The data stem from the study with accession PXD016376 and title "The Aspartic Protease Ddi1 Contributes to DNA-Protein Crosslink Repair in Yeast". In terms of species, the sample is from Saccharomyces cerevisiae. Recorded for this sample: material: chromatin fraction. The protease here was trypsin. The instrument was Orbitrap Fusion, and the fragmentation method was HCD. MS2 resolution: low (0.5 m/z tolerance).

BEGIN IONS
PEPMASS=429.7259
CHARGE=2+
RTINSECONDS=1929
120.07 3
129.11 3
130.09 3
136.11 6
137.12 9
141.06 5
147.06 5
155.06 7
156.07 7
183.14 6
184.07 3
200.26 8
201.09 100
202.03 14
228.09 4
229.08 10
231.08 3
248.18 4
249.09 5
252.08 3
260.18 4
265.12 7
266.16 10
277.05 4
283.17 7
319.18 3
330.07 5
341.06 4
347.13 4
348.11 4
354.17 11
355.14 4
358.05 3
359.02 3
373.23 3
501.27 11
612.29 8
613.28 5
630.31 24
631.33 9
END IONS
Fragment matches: y(1) (155.06), y(2) (283.17), y(3) (354.17), y(4) (501.27), y(5) (630.31), b(2) (229.08), b(3) (358.05), y(1)-H2O (137.12), y(2)-H2O (265.12), y(2)-NH3 (266.16), y(5)-H2O (612.29), a(2) (201.09), a(3) (330.07), imm. F (120.07), y(5) isotope (631.33)
Shortlist:
* DIEFAQK[Label:13C(6)15N(2)]: 99%
Modifications: a heavy SILAC label on K7 | Molecular formula: C32[13C]6H59N7[15N]2O13 | Calculated monoisotopic mass: 857.4374 Da | Precursor mass error: -0.2 ppm | Cleavages seen: 5 of 6 | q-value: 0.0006 | Precursor neutral mass: 857.437 Da | Residues the ladder does not order: D1-I2